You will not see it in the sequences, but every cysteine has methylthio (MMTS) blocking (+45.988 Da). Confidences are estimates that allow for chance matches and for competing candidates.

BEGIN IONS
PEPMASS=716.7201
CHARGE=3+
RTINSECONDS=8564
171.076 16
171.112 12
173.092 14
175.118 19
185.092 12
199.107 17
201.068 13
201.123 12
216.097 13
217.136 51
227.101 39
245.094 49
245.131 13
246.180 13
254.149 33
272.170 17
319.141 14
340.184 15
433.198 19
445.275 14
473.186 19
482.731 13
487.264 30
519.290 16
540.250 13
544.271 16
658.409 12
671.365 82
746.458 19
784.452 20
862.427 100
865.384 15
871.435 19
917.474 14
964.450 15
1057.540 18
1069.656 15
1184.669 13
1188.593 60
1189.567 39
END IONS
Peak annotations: 246.18 -> y2 +VK, 658.41 -> y6, 1069.66 -> y10, 1184.67 -> y11 +N(+0.98), 319.14 -> b5(2+), 865.38 -> b7 +VE, 433.20 -> b7(2+), 964.45 -> b8 +V, 482.73 -> b8(2+), 540.25 -> b9(2+) +N(+0.98)
Proposed peptide: HNNRDVEVN(+0.98)GLQIALDLVK - 70%

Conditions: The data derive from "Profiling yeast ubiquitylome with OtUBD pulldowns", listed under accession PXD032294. This one is from Saccharomyces cerevisiae. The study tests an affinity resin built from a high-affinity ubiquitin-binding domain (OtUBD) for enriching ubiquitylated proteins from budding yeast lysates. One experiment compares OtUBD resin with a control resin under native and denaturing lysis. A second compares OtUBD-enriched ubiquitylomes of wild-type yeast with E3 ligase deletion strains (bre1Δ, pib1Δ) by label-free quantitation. Sample conditions: material: whole cell lysate, affinity pulldown eluate; medium: YPD; time: mid-exponential phase. The protease here was trypsin. The measurements were made on Q Exactive.